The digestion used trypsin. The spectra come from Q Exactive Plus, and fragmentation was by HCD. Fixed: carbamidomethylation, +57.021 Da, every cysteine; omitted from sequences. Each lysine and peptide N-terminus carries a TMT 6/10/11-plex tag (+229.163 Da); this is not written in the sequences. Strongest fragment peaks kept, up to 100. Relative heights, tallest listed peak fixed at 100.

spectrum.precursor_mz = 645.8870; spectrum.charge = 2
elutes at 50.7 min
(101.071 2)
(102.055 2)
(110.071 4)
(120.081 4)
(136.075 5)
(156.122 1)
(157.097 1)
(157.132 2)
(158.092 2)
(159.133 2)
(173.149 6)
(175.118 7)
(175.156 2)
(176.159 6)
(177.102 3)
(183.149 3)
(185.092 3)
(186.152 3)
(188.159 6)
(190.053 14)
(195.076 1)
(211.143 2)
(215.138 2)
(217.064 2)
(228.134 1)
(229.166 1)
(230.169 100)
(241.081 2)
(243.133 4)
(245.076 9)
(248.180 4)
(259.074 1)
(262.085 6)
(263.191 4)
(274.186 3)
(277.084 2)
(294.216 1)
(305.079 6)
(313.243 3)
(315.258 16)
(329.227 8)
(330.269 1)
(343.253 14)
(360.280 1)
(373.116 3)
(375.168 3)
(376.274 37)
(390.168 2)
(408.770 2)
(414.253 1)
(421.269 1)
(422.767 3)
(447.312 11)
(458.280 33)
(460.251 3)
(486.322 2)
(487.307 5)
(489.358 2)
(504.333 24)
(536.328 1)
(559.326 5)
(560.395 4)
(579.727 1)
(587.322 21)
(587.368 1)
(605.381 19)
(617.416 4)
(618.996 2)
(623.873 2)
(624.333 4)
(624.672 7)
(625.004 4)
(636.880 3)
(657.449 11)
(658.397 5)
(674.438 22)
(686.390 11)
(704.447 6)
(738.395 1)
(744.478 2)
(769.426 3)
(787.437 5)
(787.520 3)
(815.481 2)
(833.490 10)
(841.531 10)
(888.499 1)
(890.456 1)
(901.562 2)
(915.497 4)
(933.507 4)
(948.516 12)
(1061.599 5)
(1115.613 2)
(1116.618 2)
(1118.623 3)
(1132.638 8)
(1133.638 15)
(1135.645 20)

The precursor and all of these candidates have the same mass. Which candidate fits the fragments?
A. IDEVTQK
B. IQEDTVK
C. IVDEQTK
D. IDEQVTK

Candidate A.

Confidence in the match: confident, 99%
Ion assignments: 376.27 [y1], 504.33 [y2], 605.38 [y3], 704.45 [y4], 833.49 [y5], 948.52 [y6], 343.25 [b1], 458.28 [b2], 587.32 [b3], 686.39 [b4], 787.44 [b5], 915.50 [b6], 486.32 [y2-H2O], 487.31 [y2-NH3], 587.37 [y3-H2O], 815.48 [y5-H2O], 769.43 [b5-H2O], 315.26 [a1], 559.33 [a3], 658.40 [a4], 636.88 [prec-H2O++], 101.07 [imm(Q)], 102.06 [imm(E)], 230.17 [whole tag]